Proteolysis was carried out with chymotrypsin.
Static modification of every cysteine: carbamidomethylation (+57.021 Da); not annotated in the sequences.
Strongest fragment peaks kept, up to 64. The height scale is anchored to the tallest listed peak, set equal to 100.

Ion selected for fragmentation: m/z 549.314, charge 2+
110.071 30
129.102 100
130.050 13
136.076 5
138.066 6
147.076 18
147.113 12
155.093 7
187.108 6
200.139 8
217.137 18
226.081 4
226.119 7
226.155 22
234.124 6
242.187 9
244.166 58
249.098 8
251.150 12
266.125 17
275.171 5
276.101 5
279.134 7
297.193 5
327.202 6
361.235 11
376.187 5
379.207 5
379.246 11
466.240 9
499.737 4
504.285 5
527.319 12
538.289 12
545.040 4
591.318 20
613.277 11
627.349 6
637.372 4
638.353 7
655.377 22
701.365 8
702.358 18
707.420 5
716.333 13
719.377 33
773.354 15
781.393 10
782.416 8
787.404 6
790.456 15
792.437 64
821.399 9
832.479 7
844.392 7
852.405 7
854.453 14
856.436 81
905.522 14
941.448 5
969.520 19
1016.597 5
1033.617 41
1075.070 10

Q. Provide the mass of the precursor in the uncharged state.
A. Subtract 1.00728 from the m/z and multiply the result by 2: 1096.613 Da.

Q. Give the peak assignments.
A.
147.113: y1+ +K
244.166: y2+ +P
504.285: y4+ +LM(ox)
591.318: y5+ +S
719.377: y6+ +Q
856.436: y7+ +H
969.520: y8+ +L
242.187: b2+ +KL
379.246: b3+ +H
707.420: b6+ +QSL
854.453: b7+ +M(ox)
129.102: y1-H2O+
226.155: y2-H2O+
327.202: y3-CH4SO+
527.319: y5-CH4SO+
655.377: y6-CH4SO+
701.365: y6-H2O+
792.437: y7-CH4SO+
905.522: y8-CH4SO+
361.235: b3-H2O+
790.456: b7-CH4SO+
379.207: int(LHQ)
466.240: int(LHQS)
110.071: imm(H)

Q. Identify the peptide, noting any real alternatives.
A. KLHQSLM(ox)PK
Est. probability: 90%
Alternatives: none found

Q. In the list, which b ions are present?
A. b2, b3, b6 and b7.

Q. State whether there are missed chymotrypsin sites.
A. 2 missed, following L2 and L6.

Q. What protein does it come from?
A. Synaptonemal complex protein 4 (syp-4, Q9N5K3), residues 226 to 234.

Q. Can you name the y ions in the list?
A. y1, y2, y4, y5, y6, y7 and y8.